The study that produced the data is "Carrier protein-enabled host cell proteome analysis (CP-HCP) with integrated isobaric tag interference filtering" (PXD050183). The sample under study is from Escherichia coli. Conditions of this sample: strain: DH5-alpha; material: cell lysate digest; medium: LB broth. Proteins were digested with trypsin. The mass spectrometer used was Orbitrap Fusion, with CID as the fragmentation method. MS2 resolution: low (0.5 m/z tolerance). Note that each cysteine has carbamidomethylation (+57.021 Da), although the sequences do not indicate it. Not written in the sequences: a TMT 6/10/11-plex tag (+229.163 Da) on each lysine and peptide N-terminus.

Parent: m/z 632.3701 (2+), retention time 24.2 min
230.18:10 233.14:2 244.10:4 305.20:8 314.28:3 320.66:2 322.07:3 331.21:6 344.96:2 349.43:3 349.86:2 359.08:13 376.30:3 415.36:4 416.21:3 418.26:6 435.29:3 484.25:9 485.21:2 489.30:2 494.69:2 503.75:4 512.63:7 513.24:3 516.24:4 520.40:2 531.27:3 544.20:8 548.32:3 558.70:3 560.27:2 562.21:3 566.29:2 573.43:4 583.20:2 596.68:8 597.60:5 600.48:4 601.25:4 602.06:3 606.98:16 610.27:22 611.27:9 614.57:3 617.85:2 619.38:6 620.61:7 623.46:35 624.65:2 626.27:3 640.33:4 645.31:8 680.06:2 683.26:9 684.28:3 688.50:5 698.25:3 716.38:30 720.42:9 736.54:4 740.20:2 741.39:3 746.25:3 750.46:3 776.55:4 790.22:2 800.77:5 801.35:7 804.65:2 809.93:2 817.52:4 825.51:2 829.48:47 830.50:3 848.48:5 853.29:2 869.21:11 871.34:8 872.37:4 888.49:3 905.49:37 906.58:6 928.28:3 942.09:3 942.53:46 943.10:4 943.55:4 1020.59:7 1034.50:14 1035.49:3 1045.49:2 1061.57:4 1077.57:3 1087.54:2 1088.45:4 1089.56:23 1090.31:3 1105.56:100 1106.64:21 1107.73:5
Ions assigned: 322.07 = y2 | 435.29 = y3 | 548.32 = y4 | 619.38 = y5 | 720.42 = y6 | 848.48 = y7 | 905.49 = y8 | 359.08 = b1 | 544.20 = b3 | 645.31 = b4 | 716.38 = b5 | 829.48 = b6 | 942.53 = b7 | 1089.56 = b8 | 305.20 = y2-NH3 | 418.26 = y3-NH3 | 531.27 = y4-NH3 | 888.49 = y8-NH3 | 698.25 = b5-H2O | 331.21 = a1 | 516.24 = a3 | 623.46 = parent-H2O 2+ | 906.58 = y8 isotope
Assignment: EGQTALLFR (99%)
Calculated monoisotopic mass: 1262.7186 Da; Error: +5.6 ppm; Matched intensity: 41%; Protein match: Putative acyl-CoA dehydrogenase AidB (aidB, P33224); Residues: 349-357